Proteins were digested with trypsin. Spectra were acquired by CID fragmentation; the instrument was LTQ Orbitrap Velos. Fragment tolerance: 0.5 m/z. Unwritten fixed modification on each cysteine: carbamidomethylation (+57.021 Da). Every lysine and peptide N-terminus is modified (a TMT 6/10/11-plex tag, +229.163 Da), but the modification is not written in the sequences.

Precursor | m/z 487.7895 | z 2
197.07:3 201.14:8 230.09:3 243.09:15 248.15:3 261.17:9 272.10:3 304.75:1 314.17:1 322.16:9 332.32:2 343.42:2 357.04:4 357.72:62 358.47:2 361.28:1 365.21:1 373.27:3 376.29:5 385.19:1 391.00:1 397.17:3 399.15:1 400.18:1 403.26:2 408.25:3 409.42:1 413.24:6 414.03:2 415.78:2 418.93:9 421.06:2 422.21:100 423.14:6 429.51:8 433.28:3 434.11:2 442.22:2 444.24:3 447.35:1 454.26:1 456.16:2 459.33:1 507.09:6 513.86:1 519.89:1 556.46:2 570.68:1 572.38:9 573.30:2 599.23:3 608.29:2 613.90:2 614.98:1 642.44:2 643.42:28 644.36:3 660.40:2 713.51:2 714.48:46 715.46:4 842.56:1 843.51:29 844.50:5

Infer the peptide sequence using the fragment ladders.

The 2+ precursor ion, m/z 487.7895, has neutral mass 973.564 Da.

y ions in order from the C-terminus, measured from water plus a proton (19.018):
y2 261.17: +242.15 = a gap, perhaps E + L/I, or N + Q
y3 332.32: +71.15 = A
y4 403.26: +70.94 = A
From the last y ion to the whole peptide (MH+): 571.31 = a gap, perhaps R + W, after taking off the terminal +229.16

Start at 1.007 (a proton) and follow the b series from the N-terminus:
b1 343.42: +342.41 = L/I with the terminal +229.16
b2 444.24: +100.82 = T
b3 572.38: +128.14 = Q
b4 643.42: +71.04 = A
b5 714.48: +71.06 = A
b6 843.51: +129.03 = E
From the last b ion to the whole peptide (MH+, less water): 113.05 = L/I

The matched sequence, ITQAAEL, has a theoretical mass of 973.565 Da. The mass differences alone cannot distinguish L from I.

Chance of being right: 0.99
Assignments:
b5 714.48
b6 843.51
b4 643.42
y2-H2O 243.09
y2 261.17
b3 572.38
b6 isotope 844.50
b5 isotope 715.46
b4 isotope 644.36
b2 444.24
y3 332.32
y4 403.26
b1 343.42
b3 isotope 573.30